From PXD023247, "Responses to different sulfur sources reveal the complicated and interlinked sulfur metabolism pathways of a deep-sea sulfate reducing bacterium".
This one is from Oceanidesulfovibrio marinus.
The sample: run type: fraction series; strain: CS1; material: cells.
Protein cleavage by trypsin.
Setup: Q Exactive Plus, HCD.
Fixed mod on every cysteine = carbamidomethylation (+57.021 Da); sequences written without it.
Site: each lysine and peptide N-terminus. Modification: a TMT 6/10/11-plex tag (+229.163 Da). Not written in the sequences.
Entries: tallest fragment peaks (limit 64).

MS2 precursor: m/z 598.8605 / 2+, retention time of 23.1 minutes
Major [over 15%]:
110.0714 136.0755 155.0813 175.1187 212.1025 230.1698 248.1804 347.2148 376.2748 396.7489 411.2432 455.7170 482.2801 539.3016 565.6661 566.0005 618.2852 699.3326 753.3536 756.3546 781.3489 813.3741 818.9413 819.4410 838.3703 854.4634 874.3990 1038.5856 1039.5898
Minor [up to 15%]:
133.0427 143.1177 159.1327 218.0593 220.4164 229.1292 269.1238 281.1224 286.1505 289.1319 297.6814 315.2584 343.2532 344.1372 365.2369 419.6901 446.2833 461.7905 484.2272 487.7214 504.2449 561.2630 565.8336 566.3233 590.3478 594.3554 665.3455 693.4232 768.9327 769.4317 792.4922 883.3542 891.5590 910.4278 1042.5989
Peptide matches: {"INHVVVMR": "secure, 99%"}
Theoretical neutral mass: 1195.7062 Da
Error: +0.2 ppm
Matched intensity: 22%
Bond coverage: 6 of 7
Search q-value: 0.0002
Measured neutral mass: 1195.706 Da
Assignments: 175.12 is y1 | 854.46 is y7 | 343.25 is b1 | 594.36 is b3 | 693.42 is b4 | 347.21 is b4^2 | 792.49 is b5 | 396.75 is b5^2 | 891.56 is b6 | 446.28 is b6^2 | 289.13 is y2-NH3 | 315.26 is a1 | 590.35 is p-NH3^2 | 110.07 is imm(H) | 230.17 is cleaved tag